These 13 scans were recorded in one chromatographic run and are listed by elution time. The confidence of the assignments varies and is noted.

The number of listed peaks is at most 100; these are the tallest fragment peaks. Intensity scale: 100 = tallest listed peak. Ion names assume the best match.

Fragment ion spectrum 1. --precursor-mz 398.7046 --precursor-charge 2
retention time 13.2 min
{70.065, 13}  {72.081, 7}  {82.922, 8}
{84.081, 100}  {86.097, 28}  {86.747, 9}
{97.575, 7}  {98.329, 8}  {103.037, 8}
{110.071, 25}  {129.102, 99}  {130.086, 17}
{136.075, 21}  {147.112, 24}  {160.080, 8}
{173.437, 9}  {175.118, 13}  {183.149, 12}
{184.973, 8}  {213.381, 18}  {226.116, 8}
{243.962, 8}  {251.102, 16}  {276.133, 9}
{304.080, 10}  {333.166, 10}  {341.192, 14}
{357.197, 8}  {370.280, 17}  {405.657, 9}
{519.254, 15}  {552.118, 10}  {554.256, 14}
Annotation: no ion series assigned
Interpretation: not identified

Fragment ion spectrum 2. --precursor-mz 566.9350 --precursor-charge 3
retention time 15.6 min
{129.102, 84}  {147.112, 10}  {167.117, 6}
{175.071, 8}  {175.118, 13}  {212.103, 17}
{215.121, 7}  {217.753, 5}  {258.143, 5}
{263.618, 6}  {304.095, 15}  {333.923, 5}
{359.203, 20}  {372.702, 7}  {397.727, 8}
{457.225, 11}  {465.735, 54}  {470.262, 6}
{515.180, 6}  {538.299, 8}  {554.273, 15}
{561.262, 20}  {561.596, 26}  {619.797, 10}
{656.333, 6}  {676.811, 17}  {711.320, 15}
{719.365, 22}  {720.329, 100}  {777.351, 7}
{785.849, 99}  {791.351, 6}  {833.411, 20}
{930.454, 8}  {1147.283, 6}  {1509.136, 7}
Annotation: 720.329 (y13^2) | 785.849 (y14^2) | 561.596 (parent-17^3 M+1) | 359.203 (y6^2) | 561.262 (parent-17^3) | 676.811 (y12^2) | 711.320 (y13-18^2) | 554.273 (y10^2) | 175.118 (y1) | 619.797 (y11^2)
Interpretation: KMSNMSTSDRVEASR, probability 99%

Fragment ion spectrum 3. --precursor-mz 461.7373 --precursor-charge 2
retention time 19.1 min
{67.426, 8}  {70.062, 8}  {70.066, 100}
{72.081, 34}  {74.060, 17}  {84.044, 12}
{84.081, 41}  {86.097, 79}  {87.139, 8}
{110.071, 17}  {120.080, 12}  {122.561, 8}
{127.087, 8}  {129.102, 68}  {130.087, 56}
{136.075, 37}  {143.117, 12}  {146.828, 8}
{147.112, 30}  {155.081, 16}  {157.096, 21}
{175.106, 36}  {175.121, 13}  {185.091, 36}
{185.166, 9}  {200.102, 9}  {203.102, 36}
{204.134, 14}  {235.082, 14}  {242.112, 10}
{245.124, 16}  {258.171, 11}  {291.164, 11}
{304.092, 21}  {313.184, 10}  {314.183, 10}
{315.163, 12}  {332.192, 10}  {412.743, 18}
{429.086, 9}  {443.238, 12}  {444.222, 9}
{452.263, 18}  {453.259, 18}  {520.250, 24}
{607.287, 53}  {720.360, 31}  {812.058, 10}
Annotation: 86.097 (imm L/I) | 129.102 (y1-18) | 130.087 (y1-17) | 607.287 (y6) | 84.081 (imm K-17) | 185.091 (b2-18) | 175.106 (a2) | 203.102 (b2) | 720.360 (y7) | 147.112 (y1) | 520.250 (y5) | 74.060 (a1) | 204.134 (y2) | 315.163 (y3-17) | 84.044 (imm Q-17) | 314.183 (y3-18) | 332.192 (y3)
Interpretation: TTLSGMQGK, probability 95%

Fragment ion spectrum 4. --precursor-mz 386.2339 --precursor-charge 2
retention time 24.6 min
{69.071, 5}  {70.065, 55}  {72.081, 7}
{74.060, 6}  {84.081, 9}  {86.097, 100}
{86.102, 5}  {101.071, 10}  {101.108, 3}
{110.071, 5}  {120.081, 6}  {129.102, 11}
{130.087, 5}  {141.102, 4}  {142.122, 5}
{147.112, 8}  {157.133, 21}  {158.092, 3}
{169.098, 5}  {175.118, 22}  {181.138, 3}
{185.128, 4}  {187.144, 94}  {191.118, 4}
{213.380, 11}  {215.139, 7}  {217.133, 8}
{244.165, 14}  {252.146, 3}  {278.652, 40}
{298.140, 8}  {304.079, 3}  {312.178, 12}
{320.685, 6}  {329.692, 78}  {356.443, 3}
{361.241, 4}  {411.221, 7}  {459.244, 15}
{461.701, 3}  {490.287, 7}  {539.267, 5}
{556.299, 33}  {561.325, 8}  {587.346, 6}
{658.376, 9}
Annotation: 86.097 (imm L/I) | 187.144 (LT-28 internal) | 329.692 (y6^2) | 70.065 (imm P) | 129.102 (y1-18) | 84.081 (imm K-17) | 658.376 (y6) | 147.112 (y1) | 298.140 (PAE internal) | 561.325 (y5) | 490.287 (y4) | 215.139 (LT internal) | 411.221 (b4) | 74.060 (imm T) | 320.685 (y6-18^2) | 169.098 (PA internal) | 130.087 (y1-17) | 361.241 (y3) | 141.102 (PA-28 internal) | 101.108 (imm K)
Interpretation: IPAELTK, probability 80%

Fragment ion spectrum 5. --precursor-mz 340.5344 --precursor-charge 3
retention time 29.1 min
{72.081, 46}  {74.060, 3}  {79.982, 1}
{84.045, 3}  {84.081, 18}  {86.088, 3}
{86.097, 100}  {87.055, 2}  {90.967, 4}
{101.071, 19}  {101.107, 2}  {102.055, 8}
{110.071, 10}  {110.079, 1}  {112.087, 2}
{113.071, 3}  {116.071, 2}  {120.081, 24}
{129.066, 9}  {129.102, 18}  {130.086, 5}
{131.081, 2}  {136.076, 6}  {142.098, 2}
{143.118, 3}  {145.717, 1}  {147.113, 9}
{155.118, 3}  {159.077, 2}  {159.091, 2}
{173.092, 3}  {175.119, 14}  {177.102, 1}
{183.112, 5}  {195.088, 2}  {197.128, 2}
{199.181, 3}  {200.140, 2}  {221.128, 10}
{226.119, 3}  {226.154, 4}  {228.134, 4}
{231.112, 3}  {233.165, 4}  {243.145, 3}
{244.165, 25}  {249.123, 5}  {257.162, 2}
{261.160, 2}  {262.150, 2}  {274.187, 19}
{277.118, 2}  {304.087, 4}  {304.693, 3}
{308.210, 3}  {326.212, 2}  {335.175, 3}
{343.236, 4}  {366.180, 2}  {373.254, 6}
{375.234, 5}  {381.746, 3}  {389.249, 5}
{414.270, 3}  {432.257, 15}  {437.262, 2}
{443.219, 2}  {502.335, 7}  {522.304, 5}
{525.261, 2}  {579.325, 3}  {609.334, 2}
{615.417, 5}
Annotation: 86.097 (imm L/I) | 120.081 (imm F) | 101.071 (a2) | 129.102 (y1-18) | 84.081 (imm K-17) | 147.113 (y1) | 129.066 (b2) | 102.055 (imm E) | 502.335 (y4) | 389.249 (y3) | 130.086 (y1-17) | 615.417 (y5) | 84.045 (imm E-18) | 381.746 (y6^2) | 308.210 (y5^2) | 74.060 (y1^2) | 87.055 (imm N) | 437.262 (y7-18^2) | 101.107 (imm K)
Interpretation: GAEFLINKK, probability 85%

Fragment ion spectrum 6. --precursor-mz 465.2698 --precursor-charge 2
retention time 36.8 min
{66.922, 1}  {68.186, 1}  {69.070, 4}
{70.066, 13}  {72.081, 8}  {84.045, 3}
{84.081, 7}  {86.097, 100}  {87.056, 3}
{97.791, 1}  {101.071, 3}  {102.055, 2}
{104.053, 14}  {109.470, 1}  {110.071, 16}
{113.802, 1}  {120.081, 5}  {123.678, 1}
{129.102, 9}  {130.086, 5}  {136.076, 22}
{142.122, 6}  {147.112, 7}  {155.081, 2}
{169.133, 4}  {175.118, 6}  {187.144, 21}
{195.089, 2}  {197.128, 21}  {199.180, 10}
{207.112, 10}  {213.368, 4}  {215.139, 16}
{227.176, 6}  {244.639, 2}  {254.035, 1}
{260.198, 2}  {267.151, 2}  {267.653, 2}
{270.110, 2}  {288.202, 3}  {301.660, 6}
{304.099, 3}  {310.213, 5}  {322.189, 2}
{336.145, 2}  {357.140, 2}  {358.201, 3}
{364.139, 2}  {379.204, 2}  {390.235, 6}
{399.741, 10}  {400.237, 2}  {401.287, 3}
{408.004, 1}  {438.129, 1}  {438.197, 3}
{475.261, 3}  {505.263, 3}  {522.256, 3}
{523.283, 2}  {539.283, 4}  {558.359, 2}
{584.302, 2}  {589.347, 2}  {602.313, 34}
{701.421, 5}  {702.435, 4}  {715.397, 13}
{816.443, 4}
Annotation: 86.097 (imm L/I) | 602.313 (y6) | 197.128 (b2-18) | 187.144 (a2) | 215.139 (b2) | 715.397 (y7) | 70.066 (imm P) | 129.102 (y1-18) | 72.081 (imm V) | 147.112 (y1) | 84.081 (imm K-17) | 301.660 (y6^2) | 390.235 (y4) | 310.213 (b3-18) | 130.086 (y1-17) | 816.443 (y8) | 358.201 (y7^2) | 505.263 (y5) | 584.302 (y6-18) | 357.140 (PDGS internal) | 270.110 (PDG internal)
Interpretation: ITLPDGSVK, probability 95%

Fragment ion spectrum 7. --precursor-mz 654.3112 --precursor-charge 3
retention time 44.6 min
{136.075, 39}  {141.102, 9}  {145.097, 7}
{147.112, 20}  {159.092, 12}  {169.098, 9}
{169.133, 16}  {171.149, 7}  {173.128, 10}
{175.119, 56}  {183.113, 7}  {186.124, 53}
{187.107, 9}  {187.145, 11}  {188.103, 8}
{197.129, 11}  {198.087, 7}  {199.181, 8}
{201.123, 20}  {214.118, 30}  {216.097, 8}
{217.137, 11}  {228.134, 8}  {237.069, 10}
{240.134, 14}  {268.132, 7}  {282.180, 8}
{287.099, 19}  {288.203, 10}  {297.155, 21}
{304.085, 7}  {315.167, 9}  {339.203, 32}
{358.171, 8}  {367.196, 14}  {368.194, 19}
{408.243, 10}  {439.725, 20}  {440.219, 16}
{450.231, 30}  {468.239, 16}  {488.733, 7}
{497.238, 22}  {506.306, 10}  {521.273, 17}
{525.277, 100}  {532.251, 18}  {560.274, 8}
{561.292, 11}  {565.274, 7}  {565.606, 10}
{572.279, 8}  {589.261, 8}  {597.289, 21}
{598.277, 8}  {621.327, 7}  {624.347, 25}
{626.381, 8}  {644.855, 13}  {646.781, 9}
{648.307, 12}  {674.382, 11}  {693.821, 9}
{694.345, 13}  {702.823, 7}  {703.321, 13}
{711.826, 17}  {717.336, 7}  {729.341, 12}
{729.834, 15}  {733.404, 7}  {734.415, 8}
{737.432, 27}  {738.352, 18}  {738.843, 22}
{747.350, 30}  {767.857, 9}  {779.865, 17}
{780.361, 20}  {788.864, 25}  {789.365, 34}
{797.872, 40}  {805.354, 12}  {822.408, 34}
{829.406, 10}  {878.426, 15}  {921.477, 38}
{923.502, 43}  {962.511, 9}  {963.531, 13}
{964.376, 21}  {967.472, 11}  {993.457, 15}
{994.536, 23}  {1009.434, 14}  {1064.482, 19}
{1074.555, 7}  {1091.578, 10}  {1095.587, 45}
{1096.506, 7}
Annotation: 175.119 (y1) | 797.872 (y13^2) | 789.365 (y13-17^2) | 339.203 (a4) | 450.231 (b5-18) | 747.350 (y12^2) | 788.864 (y13-18^2) | 497.238 (y7^2) | 738.843 (y12-17^2) | 297.155 (y4^2) | 439.725 (y6^2) | 738.352 (y12-18^2) | 711.826 (y11^2) | 521.273 (b6-18) | 468.239 (b5) | 993.457 (y7) | 367.196 (b4) | 240.134 (a3) | 703.321 (y11-17^2) | 648.307 (parent-18^3) | 565.606 (y14^3 M+1) | 315.167 (INS internal) | 646.781 (y10-17^2) | 598.277 (y9^2) | 589.261 (y9-18^2) | 268.132 (b3) | 565.274 (y14^3) | 702.823 (y11-18^2) | 488.733 (y7-17^2)
Interpretation: [-17.0265]-QGVVTAINSDDREMMRR, probability 85%

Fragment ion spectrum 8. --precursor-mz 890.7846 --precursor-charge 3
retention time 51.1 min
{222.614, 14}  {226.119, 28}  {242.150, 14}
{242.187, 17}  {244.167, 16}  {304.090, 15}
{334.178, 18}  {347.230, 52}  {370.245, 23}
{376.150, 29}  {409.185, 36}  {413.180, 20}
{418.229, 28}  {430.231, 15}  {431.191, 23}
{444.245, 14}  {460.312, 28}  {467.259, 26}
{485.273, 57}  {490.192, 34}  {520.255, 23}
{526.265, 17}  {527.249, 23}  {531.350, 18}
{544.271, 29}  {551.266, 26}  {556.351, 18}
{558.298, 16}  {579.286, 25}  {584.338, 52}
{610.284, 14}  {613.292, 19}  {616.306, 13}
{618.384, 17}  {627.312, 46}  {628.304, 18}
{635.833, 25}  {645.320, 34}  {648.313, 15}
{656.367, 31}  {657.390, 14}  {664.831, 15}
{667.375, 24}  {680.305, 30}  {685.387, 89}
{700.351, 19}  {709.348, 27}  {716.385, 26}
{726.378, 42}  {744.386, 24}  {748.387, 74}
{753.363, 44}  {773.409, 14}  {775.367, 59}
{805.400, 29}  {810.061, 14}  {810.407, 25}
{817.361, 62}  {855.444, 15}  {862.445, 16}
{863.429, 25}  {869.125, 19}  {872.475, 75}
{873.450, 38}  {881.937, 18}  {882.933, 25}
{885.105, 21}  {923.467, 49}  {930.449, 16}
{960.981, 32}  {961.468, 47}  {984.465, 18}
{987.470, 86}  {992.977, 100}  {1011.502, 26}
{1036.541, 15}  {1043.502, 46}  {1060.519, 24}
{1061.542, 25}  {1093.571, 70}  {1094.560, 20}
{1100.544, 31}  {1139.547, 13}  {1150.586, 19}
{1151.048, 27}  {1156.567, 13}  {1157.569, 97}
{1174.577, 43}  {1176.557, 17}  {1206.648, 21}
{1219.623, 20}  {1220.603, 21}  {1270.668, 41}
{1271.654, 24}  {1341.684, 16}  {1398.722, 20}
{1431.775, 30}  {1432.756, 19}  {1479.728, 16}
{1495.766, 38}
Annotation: no ion series assigned
Interpretation: not identified

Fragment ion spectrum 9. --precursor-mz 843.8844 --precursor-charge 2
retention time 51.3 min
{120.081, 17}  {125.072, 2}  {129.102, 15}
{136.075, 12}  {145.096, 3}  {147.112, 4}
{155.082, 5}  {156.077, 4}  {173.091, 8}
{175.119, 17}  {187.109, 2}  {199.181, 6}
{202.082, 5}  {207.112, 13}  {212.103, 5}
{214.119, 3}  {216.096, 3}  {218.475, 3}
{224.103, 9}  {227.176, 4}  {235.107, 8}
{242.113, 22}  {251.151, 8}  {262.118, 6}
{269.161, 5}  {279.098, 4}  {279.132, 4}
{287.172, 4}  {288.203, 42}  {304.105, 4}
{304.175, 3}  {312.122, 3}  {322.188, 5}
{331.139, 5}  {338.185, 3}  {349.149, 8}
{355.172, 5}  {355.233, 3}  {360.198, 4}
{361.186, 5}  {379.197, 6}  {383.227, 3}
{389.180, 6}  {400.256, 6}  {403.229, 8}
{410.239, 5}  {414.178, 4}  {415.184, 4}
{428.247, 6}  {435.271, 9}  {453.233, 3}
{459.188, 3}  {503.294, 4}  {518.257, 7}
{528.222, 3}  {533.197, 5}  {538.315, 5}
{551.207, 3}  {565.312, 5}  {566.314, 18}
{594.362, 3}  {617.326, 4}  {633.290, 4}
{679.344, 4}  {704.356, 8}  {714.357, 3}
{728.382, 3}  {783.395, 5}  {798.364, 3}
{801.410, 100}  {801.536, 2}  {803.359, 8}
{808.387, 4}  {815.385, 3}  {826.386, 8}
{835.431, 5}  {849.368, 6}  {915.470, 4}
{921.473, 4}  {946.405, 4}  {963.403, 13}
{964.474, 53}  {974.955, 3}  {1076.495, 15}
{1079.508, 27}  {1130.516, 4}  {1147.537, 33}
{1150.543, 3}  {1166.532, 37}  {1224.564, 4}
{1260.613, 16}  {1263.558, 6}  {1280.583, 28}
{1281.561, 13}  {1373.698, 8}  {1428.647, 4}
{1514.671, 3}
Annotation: no ion series assigned
Interpretation: no peptide assigned
Seems to contain ions of: GTGVLIALNSEGTDANR, 2+, precursor 844.43. Ions: 175.119 (y1) | 216.096 (b3) | 360.198 (y3) | 428.247 (b5) | 849.368 (y8) | 1076.495 (y10) | 1147.537 (y11) | 1260.613 (y12) | 1373.698 (y13)

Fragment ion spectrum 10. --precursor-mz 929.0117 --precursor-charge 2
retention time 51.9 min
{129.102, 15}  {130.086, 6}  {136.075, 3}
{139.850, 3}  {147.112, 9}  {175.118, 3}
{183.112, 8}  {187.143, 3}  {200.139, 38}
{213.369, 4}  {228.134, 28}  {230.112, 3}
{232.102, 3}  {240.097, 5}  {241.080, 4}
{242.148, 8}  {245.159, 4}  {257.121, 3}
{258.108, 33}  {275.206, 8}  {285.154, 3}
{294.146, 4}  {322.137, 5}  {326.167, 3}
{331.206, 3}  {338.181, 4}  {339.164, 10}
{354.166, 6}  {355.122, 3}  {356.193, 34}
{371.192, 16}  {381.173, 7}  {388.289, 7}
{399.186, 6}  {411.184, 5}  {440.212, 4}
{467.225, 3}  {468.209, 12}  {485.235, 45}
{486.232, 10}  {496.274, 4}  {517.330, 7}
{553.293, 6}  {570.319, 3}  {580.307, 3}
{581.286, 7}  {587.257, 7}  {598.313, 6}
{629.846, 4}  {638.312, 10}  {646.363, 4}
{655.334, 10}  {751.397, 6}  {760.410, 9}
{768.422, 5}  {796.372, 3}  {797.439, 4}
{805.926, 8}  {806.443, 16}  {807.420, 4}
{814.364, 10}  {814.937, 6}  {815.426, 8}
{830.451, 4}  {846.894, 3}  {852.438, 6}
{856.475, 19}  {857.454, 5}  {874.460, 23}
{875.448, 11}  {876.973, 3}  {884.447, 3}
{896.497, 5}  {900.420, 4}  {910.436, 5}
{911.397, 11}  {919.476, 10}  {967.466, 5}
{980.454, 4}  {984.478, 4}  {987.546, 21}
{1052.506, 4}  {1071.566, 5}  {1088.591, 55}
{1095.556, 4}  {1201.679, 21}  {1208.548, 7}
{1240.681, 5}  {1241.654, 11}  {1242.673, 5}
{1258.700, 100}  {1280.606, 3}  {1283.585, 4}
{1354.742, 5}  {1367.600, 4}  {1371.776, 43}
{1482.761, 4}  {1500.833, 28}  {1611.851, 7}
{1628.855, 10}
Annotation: 1258.700 (y11) | 1088.591 (y9) | 485.235 (b4) | 1371.776 (y12) | 200.139 (a2) | 356.193 (b3) | 258.108 (QE internal) | 1500.833 (y13) | 228.134 (b2) | 874.460 (y7) | 987.546 (y8) | 1201.679 (y10) | 806.443 (y14-17^2) | 371.192 (LQE internal) | 129.102 (y1-18) | 468.209 (b4-17) | 1241.654 (y11-17) | 1628.855 (y14) | 655.334 (b6) | 638.312 (b6-17) | 339.164 (b3-17) | 147.112 (y1) | 760.410 (y6) | 805.926 (y14-18^2) | 275.206 (y2) | 242.148 (LQ internal) | 1611.851 (y14-17) | 581.286 (b5-17) | 517.330 (y4) | 388.289 (y3) | 814.937 (y14^2) | 598.313 (b5) | 751.397 (b7-17) | 852.438 (b8-17) | 130.086 (y1-17) | 1071.566 (y9-17) | 768.422 (b7) | 1240.681 (y11-18) | 1354.742 (y12-17) | 240.097 (QE-18 internal) | 629.846 (y11^2) | 646.363 (y5) | 338.181 (b3-18) | 580.307 (b5-18) | 570.319 (a5) | 230.112 (QE-28 internal) | 467.225 (b4-18)
Interpretation: NLQELGLTLNNEELKK as its M+1 isotope, probability 90%

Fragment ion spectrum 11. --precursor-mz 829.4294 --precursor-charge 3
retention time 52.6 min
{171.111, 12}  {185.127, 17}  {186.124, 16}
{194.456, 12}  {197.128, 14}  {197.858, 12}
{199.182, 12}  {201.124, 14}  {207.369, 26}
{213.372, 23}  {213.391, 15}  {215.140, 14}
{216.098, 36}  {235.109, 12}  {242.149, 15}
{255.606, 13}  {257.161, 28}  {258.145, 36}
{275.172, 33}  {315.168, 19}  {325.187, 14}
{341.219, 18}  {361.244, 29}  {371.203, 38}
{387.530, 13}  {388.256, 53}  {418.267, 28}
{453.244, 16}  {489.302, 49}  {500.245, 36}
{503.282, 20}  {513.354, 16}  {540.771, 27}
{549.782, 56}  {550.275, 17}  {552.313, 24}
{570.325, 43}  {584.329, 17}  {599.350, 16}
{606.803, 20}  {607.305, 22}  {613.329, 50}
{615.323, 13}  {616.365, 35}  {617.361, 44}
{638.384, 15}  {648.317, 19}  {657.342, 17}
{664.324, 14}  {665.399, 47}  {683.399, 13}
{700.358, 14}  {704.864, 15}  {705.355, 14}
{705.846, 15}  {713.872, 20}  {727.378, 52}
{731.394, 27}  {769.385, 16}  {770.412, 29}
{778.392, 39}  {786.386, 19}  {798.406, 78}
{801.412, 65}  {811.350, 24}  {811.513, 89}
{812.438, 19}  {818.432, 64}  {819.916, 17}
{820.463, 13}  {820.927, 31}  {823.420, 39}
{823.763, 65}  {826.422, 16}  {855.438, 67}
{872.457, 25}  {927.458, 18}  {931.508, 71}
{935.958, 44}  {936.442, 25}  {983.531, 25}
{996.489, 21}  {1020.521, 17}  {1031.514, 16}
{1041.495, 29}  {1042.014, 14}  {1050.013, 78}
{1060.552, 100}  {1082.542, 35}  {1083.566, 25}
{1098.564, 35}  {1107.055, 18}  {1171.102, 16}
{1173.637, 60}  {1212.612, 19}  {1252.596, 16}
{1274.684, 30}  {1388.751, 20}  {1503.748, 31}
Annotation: no ion series assigned
Interpretation: none found

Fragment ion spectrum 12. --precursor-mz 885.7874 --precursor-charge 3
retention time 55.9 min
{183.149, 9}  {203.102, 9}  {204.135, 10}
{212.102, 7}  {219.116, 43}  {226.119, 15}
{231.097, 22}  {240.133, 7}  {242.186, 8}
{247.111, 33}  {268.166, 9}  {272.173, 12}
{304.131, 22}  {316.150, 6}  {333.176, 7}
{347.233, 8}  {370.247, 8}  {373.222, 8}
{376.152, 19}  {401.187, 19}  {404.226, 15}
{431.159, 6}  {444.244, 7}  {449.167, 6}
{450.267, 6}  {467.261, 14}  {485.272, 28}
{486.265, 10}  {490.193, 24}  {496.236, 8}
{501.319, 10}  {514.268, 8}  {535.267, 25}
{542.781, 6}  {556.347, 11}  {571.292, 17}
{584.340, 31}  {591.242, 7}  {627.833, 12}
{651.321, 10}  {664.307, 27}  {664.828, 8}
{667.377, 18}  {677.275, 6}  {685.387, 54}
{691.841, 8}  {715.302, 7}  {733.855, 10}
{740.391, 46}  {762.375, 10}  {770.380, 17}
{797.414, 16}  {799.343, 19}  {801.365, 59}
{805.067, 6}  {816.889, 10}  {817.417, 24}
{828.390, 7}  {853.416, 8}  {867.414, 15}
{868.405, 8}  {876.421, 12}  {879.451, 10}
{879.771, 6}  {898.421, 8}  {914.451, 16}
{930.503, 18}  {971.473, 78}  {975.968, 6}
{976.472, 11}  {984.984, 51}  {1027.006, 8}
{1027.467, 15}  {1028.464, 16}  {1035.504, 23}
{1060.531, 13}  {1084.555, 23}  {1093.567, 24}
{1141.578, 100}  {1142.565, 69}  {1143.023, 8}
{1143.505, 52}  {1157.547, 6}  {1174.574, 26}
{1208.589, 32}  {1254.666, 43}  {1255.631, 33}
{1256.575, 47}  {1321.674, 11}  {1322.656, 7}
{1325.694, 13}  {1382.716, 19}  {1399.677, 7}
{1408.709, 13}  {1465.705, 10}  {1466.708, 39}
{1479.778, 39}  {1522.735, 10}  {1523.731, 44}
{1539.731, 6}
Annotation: no ion series assigned
Interpretation: unknown
Seems to contain ions of: M[+15.9949]VGPIIDEVSSEYEGK, 2+, precursor 884.92. Ions: 204.135 (y2) | 247.111 (b2) | 304.131 (b3) | 333.176 (y3) | 401.187 (b4) | 514.268 (b5) | 799.343 (y7) | 898.421 (y8) | 1465.705 (y13) | 1522.735 (y14)

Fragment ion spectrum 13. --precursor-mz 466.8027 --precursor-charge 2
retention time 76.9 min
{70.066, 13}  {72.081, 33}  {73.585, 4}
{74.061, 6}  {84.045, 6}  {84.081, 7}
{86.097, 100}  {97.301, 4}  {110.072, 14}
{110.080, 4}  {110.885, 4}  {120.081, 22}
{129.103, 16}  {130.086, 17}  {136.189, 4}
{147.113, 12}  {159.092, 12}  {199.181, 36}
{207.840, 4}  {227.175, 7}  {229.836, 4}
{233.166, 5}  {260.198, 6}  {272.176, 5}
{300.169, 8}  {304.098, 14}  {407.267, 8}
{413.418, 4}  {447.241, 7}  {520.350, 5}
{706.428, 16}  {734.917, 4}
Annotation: 86.097 (imm L/I) | 199.181 (a2) | 120.081 (imm F) | 130.086 (y1-17) | 706.428 (y5) | 129.103 (y1-18) | 159.092 (imm W) | 147.113 (y1) | 407.267 (y3) | 300.169 (LW internal) | 227.175 (b2) | 447.241 (WLF internal) | 84.081 (imm K-17) | 260.198 (y2) | 272.176 (LW-28 internal) | 520.350 (y4)
Interpretation: LLWLFLK, probability 90%

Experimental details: The sample was sourced from Maribacter sp. MAR_2009_72. The sample: strain: MAR_2009_72 (DSM 29384); material: cells; medium: HaHa_100V with 0.3 g/L casamino acids; treatment: galactose; dose: 2 g/L; time: harvest at OD600 0.25. Cleaved with trypsin. Acquisition details: instrument Q Exactive HF, fragmentation HCD.